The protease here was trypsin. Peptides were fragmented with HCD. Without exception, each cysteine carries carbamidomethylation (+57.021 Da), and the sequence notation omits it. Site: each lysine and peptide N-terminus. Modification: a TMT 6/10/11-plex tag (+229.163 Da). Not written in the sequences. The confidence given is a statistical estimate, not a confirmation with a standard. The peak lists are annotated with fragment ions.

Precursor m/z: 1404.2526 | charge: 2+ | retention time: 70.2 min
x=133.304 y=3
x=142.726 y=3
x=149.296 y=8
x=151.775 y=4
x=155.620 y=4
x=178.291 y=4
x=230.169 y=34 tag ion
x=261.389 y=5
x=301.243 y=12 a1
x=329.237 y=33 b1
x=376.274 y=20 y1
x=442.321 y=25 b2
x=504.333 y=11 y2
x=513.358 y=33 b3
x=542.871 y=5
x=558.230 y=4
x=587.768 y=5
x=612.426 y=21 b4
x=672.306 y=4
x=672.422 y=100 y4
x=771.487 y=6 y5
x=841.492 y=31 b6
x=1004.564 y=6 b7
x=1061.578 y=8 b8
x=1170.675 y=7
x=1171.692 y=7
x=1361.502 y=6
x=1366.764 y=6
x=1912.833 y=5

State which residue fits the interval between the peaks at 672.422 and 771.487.
The gap is 99.065, which matches valine (V), residue mass 99.068.

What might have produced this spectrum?
VIAVNDYGFGTPSSPSQSVPAQK (prob. 99%)

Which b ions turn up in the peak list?
b1, b2, b3, b4, b6, b7 and b8.

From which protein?
Protein sidekick-2 (SDK2, Q58EX2, Homo sapiens), residues 1900 to 1922 (other genes whose proteins hold it: 1).

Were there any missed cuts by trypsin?
Count: 0.

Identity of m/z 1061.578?
That peak, m/z 1061.578, is b8: the first 8 residues (VIAVNDYG), charge 1+.